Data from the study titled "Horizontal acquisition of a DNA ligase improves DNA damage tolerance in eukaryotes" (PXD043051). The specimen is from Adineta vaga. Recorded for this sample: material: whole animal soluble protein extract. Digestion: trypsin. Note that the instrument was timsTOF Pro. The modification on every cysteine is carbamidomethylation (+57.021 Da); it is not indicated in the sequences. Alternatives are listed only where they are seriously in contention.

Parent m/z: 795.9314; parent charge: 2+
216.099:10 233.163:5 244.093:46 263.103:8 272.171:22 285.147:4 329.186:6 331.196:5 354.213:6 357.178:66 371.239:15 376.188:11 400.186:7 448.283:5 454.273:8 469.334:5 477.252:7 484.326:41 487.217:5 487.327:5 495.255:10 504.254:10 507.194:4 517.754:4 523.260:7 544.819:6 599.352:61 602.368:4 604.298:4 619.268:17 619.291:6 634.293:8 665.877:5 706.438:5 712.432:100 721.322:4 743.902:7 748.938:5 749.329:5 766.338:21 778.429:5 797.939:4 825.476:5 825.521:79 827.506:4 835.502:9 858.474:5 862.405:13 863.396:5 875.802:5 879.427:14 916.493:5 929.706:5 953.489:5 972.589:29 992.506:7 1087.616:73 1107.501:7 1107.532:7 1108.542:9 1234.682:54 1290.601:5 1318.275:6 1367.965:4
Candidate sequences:
1) NELFDFLIDIVPR (prob. 99%)
PTMs: none | Theoretical neutral mass: 1589.8453 Da | Precursor mass error: +1.8 ppm | Intensity explained: 78% | Cleavages seen: 10 of 12 | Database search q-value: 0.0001 | Observed mass: 1589.848 Da
Peak identities:
m/z 712.432: y6+
m/z 825.521: y7+
m/z 1087.616: y9+
m/z 357.178: b3+
m/z 599.352: y5+
m/z 1234.682: y10+
m/z 244.093: b2+
m/z 484.326: y4+
m/z 972.589: y8+
m/z 272.171: y2+
m/z 766.338: b6+
m/z 619.268: b5+
m/z 371.239: y3+
m/z 879.427: b7+
m/z 862.405: b7-NH3+
m/z 376.188: int LFD
m/z 504.254: b4+
m/z 216.099: a2+
m/z 1108.542: b9+ 13C
m/z 263.103: int FD
m/z 1107.532: b9+
m/z 992.506: b8+
m/z 354.213: y3-NH3+
m/z 329.186: a3+
m/z 487.217: b4-NH3+
m/z 665.877: y11-NH3++